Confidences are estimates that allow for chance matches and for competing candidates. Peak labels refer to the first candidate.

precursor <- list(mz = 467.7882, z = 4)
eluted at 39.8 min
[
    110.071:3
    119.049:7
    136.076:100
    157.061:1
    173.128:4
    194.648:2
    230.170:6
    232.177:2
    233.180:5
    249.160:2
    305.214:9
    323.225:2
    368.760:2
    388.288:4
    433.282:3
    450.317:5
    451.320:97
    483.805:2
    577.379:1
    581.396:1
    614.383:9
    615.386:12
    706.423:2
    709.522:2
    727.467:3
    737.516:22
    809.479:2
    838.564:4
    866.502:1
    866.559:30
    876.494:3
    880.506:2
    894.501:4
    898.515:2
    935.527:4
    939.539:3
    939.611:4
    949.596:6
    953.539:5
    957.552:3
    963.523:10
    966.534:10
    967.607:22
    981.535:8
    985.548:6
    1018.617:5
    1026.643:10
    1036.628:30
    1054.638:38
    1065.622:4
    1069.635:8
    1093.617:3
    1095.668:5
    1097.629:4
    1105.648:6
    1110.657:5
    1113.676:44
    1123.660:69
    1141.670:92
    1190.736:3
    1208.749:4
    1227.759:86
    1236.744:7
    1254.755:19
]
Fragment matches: 451.320 y1 +K[TMTpro], 614.383 y2 +Y, 727.467 y3 +L, 737.516 b1 +[TMTpro]-K[TMTpro], 866.559 b2 +E, 967.607 b3 +T, 1054.638 b4 +S, 1141.670 b5 +S, 1254.755 b6 +L, 985.548 y6-NH3, 949.596 b3-H2O, 1036.628 b4-H2O, 1123.660 b5-H2O, 1236.744 b6-H2O, 709.522 a1, 838.564 a2, 939.611 a3, 1026.643 a4, 1113.676 a5, 136.076 Y immonium, 305.214 cleaved tag
Suggested sequence: [TMTpro]-K[TMTpro]ETSSLYK[TMTpro] 0.99
Molecular formula: C66[13C]21H145N13[15N]6O24
Calculated monoisotopic mass: 1867.1236 Da
Protein match: Glioblastoma amplified sequence (Nipsnap2, Q5RK08)
Residues: 63-70
Organism: Rattus norvegicus
Observed mass: 1867.124 Da

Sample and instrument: Sample organism: Rattus norvegicus. Sample conditions: material: hippocampus; time: aged (70 weeks old at start); tmt mix: ethanol gavage and water gavage rats; fraction: 12. Proteins were digested with trypsin. Analysis was carried out on Q Exactive HF.